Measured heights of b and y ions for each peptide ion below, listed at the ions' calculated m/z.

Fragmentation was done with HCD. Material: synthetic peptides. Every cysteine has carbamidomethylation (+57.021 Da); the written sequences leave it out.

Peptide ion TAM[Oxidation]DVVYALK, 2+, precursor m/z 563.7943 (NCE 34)
147.113|620 (y1)
173.092|681 (b2)
260.197|424 (y2)
320.127|91 (b3)
331.234|500 (y3)
435.154|151 (b4)
477.752|121 (y8^2)
494.297|833 (y4)
513.270|30 (y9^2)
534.223|61 (b5)
593.366|818 (y5)
633.291|45 (b6)
692.434|424 (y6)
807.461|999 (y7)
954.496|484 (y8)
1025.534|61 (y9)

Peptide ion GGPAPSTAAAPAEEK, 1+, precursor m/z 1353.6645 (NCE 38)
147.113|100 (y1)
212.103|410 (b3)
276.155|210 (y2)
283.140|260 (b4)
380.193|150 (b5)
405.198|170 (y3)
467.225|50 (b6)
476.235|190 (y4)
568.273|40 (b7)
573.288|999 (y5)
639.310|90 (b8)
644.325|280 (y6)
710.347|40 (b9)
715.362|100 (y7)
786.399|50 (y8)
1071.532|40 (y11)

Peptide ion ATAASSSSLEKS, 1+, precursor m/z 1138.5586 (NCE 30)
234.145|578 (y2)
244.129|229 (b3)
315.166|590 (b4)
363.187|397 (y3)
402.198|457 (b5)
476.271|313 (y4)
489.230|301 (b6)
563.304|999 (y5)
576.262|217 (b7)
650.336|867 (y6)
663.294|289 (b8)
737.368|759 (y7)
776.378|313 (b9)
824.400|891 (y8)
895.437|470 (y9)
905.421|614 (b10)
966.474|361 (y10)
1033.516|349 (b11)

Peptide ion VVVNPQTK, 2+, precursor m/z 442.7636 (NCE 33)
147.113|80 (y1)
199.144|430 (b2)
248.160|120 (y2)
298.213|20 (b3)
376.219|60 (y3)
412.255|10 (b4)
473.272|999 (y4)
587.315|330 (y5)
686.383|669 (y6)
785.452|160 (y7)

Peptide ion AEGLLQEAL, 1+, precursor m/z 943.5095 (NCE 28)
132.102|50 (y1)
201.087|110 (b2)
203.139|130 (y2)
258.108|719 (b3)
332.182|100 (y3)
371.193|999 (b4)
460.240|460 (y4)
484.277|539 (b5)
573.324|180 (y5)
612.335|529 (b6)
686.408|20 (y6)
741.378|549 (b7)
743.430|50 (y7)
812.415|380 (b8)
872.472|10 (y8)

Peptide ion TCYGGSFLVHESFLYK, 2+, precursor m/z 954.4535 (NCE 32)
147.113|250 (y1)
262.086|999 (b2)
310.176|549 (y2)
423.260|140 (y3)
425.149|70 (b3)
482.170|40 (b4)
570.329|60 (y4)
657.361|300 (y5)
742.383|150 (y13^2)
786.403|300 (y6)
823.914|410 (y14^2)
903.930|80 (y15^2)
923.462|959 (y7)
1022.531|480 (y8)
1122.504|60 (b10)
1135.615|330 (y9)
1282.683|260 (y10)
1369.715|160 (y11)
1426.737|170 (y12)
1483.758|480 (y13)
1485.647|70 (b13)
1598.731|180 (b14)
1646.821|350 (y14)

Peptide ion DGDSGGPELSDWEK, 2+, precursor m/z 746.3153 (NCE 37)
147.113|480 (y1)
173.056|929 (b2)
276.155|340 (y2)
288.083|809 (b3)
375.115|130 (b4)
432.136|60 (b5)
462.235|779 (y3)
489.158|80 (b6)
502.240|340 (y8^2)
559.262|60 (y10^2)
577.262|460 (y4)
664.294|999 (y5)
715.253|20 (b8)
777.378|669 (y6)
906.420|260 (y7)
1003.473|629 (y8)
1060.495|380 (y9)
1117.516|350 (y10)
1204.548|120 (y11)